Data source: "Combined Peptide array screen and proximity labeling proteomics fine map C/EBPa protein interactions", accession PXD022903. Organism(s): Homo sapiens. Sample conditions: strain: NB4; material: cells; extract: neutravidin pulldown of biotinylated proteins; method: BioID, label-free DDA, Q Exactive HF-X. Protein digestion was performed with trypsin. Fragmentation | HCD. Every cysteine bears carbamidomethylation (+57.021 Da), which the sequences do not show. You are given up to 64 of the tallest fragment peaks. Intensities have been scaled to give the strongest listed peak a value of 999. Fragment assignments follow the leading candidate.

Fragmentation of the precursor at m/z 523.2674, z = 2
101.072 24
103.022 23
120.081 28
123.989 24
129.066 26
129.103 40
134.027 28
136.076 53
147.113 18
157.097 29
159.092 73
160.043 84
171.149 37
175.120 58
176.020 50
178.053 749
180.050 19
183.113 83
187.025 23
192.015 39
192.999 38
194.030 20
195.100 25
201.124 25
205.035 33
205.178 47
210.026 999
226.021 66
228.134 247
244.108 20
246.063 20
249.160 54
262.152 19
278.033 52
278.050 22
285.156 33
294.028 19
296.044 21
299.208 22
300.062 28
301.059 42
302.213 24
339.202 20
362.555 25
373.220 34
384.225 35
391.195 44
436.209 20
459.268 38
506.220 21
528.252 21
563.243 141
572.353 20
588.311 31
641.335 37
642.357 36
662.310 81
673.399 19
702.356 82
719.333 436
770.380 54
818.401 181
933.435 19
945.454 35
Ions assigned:
y1 175.120
y2 262.152
y3 391.195
y4 506.220
y5 563.243
y6 662.310
y7 719.333
y8 818.401
b2 129.066
b3 228.134
b5 384.225
a2 101.072
Possible peptides:
  GAVVGVGDESR	almost certain
Mods: none
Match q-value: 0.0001
Source protein: BCL11 transcription factor A (BCL11A, Q9H165)
Residues: 531-541
Protein's organism: Homo sapiens
Precursor neutral mass: 1044.520 Da